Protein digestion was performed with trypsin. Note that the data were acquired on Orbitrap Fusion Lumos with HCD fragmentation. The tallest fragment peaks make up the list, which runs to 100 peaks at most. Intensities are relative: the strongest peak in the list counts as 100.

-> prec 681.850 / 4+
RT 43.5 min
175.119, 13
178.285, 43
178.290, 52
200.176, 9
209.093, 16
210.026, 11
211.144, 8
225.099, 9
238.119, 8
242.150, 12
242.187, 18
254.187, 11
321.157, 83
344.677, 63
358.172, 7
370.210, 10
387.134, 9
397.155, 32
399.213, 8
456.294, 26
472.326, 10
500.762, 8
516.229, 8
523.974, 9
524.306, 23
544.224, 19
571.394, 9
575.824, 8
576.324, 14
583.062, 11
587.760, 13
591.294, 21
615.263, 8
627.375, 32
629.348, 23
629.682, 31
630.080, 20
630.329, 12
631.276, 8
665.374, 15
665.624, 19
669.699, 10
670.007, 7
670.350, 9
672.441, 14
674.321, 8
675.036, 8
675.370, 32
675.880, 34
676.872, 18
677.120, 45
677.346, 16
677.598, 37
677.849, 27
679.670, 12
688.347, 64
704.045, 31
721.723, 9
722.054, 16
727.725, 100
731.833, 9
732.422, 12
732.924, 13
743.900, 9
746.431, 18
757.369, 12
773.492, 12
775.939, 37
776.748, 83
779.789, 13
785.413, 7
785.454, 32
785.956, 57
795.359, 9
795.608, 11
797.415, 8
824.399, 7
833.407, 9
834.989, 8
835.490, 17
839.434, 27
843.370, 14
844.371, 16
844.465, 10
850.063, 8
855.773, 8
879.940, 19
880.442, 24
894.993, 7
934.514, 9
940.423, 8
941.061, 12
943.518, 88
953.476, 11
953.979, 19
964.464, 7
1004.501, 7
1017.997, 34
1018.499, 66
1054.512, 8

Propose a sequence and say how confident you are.
(-17.03)-QPGMFASHPTHSISLPRPTQDIPAR
How sure: very high

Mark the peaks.
mz,ion
175.119,y1
456.294,y4
575.824,y10++
675.880,y12++
732.422,y13++
775.939,y14++
844.465,y15++
894.993,y16++
943.518,y17++
629.348,y17+++
675.036,y18+++
704.045,y19+++
727.725,y20+++
776.748,y21+++
839.434,y23+++
209.093,b2
397.155,b4
544.224,b5
615.263,b6
587.760,b11++
631.276,b12++
934.514,y17-H2O++
953.979,b18-H2O++
1004.501,b19-H2O++
238.119,a3
516.229,a5
677.346,prec-H2O++++
677.598,prec-NH3++++
629.682,y17+++ 13C
677.849,prec-NH3++++ 13C
732.924,y13++ 13C

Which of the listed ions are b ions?
b2, b4, b5, b6, b11 and b12.